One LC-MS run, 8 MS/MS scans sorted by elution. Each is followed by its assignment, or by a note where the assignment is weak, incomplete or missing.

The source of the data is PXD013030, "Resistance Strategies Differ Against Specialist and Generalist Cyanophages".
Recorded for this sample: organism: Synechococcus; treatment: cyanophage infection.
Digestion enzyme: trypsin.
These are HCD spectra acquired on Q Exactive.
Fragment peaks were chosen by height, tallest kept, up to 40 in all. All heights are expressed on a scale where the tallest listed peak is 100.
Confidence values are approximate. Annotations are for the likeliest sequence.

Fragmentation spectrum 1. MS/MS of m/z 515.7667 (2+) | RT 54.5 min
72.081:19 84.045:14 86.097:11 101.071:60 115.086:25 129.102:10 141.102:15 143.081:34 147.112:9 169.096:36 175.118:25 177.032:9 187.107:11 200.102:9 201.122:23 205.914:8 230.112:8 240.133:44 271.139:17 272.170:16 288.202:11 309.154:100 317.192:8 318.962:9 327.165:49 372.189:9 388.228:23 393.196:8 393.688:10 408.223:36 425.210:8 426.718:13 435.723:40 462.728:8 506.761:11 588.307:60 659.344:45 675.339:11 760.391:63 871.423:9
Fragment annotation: 84.045 -> immonium E-H2O; 101.071 -> immonium Q; 115.086 -> a2; 143.081 -> b2; 175.118 -> y1; 200.102 -> int. AQ; 230.112 -> int. QT; 271.139 -> b3; 317.192 -> y3; 372.189 -> b4; 388.228 -> y4; 425.210 -> b5-H2O; 435.723 -> y9-H2O^2; 506.761 -> precursor-H2O^2; 588.307 -> y6; 659.344 -> y7; 760.391 -> y8; 871.423 -> y9-NH3
Likeliest peptide: AAQTAAEAAAR
Est. probability: 99%
Lower-ranked matches: none

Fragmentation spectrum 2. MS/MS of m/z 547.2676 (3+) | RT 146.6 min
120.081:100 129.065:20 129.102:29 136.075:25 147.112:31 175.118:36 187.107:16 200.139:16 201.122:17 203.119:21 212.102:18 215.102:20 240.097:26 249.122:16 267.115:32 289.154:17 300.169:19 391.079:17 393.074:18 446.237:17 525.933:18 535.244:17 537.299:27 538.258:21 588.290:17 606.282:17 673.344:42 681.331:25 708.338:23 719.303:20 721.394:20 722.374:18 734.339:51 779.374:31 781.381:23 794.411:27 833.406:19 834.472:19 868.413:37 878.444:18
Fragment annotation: none
Likeliest peptide: no reliable match

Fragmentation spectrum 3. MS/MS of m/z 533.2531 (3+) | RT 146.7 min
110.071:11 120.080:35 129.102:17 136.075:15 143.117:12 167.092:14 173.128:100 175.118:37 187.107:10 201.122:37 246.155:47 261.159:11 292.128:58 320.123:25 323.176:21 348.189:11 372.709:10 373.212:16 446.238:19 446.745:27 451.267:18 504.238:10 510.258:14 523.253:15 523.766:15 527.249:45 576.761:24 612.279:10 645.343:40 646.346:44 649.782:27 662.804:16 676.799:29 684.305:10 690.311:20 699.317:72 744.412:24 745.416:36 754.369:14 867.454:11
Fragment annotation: 173.128 -> a2; 175.118 -> y1; 201.122 -> b2; 246.155 -> y2; 446.238 -> y4; 504.238 -> y14^3; 527.249 -> precursor-H2O^3; 649.782 -> y12^2; 690.311 -> y13-H2O^2; 699.317 -> y13^2
Likeliest peptide: SIVSNSIINADAEAR and a calcium ion in place of two protons (+37.947 Da), position not fixed by the fragments
Est. probability: 40%
Lower-ranked matches: none

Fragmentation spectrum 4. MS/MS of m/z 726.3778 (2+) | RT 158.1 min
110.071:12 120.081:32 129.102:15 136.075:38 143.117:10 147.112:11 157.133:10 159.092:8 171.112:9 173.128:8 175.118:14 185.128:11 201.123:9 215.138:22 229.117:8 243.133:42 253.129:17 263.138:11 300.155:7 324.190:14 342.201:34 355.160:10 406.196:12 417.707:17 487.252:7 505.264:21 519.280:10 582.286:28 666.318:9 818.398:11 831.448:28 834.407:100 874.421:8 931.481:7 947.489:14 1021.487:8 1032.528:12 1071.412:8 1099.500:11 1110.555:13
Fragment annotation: 110.071 -> immonium H; 136.075 -> immonium Y; 201.123 -> int. EV-CO; 215.138 -> a2; 229.117 -> int. EV; 243.133 -> b2; 253.129 -> y2; 263.138 -> int. VY; 324.190 -> b3-H2O; 342.201 -> b3; 355.160 -> int. PAGE; 417.707 -> y8^2; 487.252 -> b4-H2O; 505.264 -> b4; 582.286 -> int. PAGEVQ; 666.318 -> y6; 834.407 -> y8; 947.489 -> y9; 1110.555 -> y10
Likeliest peptide: ELVYLPAGEVQPH
Est. probability: 99%
Lower-ranked matches: none

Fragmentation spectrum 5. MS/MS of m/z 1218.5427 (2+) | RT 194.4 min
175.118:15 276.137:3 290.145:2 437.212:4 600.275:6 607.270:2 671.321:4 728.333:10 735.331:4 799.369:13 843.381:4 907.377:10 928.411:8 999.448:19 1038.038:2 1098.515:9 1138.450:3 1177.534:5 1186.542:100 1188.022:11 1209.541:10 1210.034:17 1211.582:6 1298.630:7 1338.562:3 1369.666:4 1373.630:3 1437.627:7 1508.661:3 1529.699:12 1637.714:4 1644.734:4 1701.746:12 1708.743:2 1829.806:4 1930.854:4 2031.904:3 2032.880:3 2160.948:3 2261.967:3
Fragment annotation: 175.118 -> y1; 290.145 -> y2; 437.212 -> y3; 600.275 -> y4; 728.333 -> y6; 799.369 -> y7; 843.381 -> y16^2; 928.411 -> y8; 999.448 -> y9; 1098.515 -> y10; 1209.541 -> precursor-H2O^2; 1210.034 -> precursor-NH3^2; 1338.562 -> b12; 1437.627 -> b13; 1508.661 -> b14; 1637.714 -> b15; 1708.743 -> b16; 2261.967 -> b21
Likeliest peptide: KM[Dioxidation]ETTQGDC[Carbamidomethyl]AALVAEAGAYFDR
Est. probability: 80%
Lower-ranked matches: none

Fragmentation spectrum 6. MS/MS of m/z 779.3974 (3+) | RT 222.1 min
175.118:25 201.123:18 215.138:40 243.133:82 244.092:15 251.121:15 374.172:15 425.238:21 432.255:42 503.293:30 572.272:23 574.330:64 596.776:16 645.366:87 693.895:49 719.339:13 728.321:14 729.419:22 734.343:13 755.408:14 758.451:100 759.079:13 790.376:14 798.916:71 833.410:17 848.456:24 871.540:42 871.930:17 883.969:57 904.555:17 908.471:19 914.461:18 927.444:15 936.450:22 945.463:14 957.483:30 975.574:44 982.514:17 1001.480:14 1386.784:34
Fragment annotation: 175.118 -> y1; 201.123 -> int. LS; 215.138 -> a2; 243.133 -> b2; 432.255 -> y4; 503.293 -> y5; 574.330 -> y6; 596.776 -> b10^2; 645.366 -> y7; 758.451 -> y8; 871.540 -> y9; 914.461 -> b8
Likeliest peptide: LEK[Carbamidomethyl]LDSGNYDC[Carbamidomethyl]LILAAAGLSR
Est. probability: 55%
Lower-ranked matches: LEKLD[Carbamidomethyl]SGNYDC[Carbamidomethyl]LILAAAGLSR - 10%
Too few site-determining ions to place the modification firmly.

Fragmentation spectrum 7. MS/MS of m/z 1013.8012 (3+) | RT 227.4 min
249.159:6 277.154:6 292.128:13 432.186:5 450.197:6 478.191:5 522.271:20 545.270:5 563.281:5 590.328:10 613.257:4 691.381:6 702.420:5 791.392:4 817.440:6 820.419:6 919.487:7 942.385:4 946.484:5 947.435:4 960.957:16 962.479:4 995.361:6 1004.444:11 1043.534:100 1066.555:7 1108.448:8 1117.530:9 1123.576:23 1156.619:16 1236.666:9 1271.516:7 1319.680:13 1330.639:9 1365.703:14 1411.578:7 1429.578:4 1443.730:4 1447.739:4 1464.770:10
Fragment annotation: none
Likeliest peptide: unidentified

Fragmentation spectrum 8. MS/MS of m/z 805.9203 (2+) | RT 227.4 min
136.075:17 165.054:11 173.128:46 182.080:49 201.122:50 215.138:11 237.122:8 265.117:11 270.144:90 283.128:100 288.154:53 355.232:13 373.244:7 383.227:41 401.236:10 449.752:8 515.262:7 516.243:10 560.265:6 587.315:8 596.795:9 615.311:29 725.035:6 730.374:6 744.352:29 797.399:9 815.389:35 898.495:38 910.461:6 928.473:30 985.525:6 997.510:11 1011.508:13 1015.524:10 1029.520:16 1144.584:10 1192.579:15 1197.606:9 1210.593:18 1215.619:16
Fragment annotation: 136.075 -> immonium Y; 173.128 -> a2; 182.080 -> y1; 201.122 -> b2; 215.138 -> int. LT; 265.117 -> y2-H2O; 270.144 -> b3-H2O; 283.128 -> y2; 288.154 -> b3; 373.244 -> a4; 383.227 -> b4-H2O; 401.236 -> b4; 516.243 -> int. PTGPY; 560.265 -> int. PYVEA; 615.311 -> int. PTGPYV; 797.399 -> precursor-NH3^2; 1144.584 -> b11; 1192.579 -> y11-H2O; 1197.606 -> b12-H2O; 1210.593 -> y11; 1215.619 -> b12
Likeliest peptide: SLSLPTGPYVEALTY
Est. probability: 99%
Lower-ranked matches: none